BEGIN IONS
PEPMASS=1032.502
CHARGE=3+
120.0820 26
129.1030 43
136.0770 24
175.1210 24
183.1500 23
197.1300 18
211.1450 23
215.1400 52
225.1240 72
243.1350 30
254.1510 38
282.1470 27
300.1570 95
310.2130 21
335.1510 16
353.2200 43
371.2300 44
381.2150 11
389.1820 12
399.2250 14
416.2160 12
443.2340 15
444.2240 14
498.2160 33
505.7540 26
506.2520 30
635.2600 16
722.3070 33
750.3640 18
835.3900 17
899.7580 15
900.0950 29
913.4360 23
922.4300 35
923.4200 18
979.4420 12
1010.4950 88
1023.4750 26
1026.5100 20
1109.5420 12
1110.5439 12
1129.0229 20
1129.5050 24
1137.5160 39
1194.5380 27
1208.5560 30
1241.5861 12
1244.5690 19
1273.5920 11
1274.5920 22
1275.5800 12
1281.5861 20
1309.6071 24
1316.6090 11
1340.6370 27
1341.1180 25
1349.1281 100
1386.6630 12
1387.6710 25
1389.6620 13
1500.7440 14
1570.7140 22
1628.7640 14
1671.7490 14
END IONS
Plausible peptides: {"ELGVPIVMH[Carbamidomethyl]DYLTGGFTANTSLSHYC[Carbamidomethyl]R": "60%", "ELGVPIVMHD[Carbamidomethyl]YLTGGFTANTSLSHYC[Carbamidomethyl]R": "5%"}
Measured neutral mass: 3094.484 Da
Fragment ions, taking the likeliest candidate: y1 = 175.1210 | y2 = 335.1510 | y3 = 498.2160 | y5 = 722.3070 | y6 = 835.3900 | y7 = 922.4300 | y8 = 1023.4750 | y9 = 1137.5160 | y10 = 1208.5560 | y11 = 1309.6071 | y14 = 1570.7140 | y15 = 1671.7490 | y19²⁺ = 1129.0229 | y20²⁺ = 1194.5380 | y23²⁺ = 1349.1281 | b2 = 243.1350 | b3 = 300.1570 | b4 = 399.2250 | y23-NH3²⁺ = 1340.6370 | y24-H2O²⁺ = 1389.6620 | b2-H2O = 225.1240 | b3-H2O = 282.1470 | b4-H2O = 381.2150 | a2 = 215.1400 | a4 = 371.2300 | parent-H2O³⁺ = 1026.5100 | internal-PI-CO = 183.1500 | internal-VP = 197.1300 | internal-PI = 211.1450 | internal-GVP = 254.1510 | internal-VPI = 310.2130 | internal-NTSL = 416.2160 | internal-PIVMH[Carbamidomethyl]D = 750.3640 | imm F = 120.0820 | imm Y = 136.0770

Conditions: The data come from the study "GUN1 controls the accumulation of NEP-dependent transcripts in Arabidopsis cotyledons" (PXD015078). Source species: Arabidopsis thaliana. The sample: strain: Col-0; genotype: wild type; material: seedlings (cotyledons); treatment: none (no lincomycin); time: 6 days after sowing; extract: soluble protein fraction. The digestion used trypsin. Mass spectrometer: Q Exactive.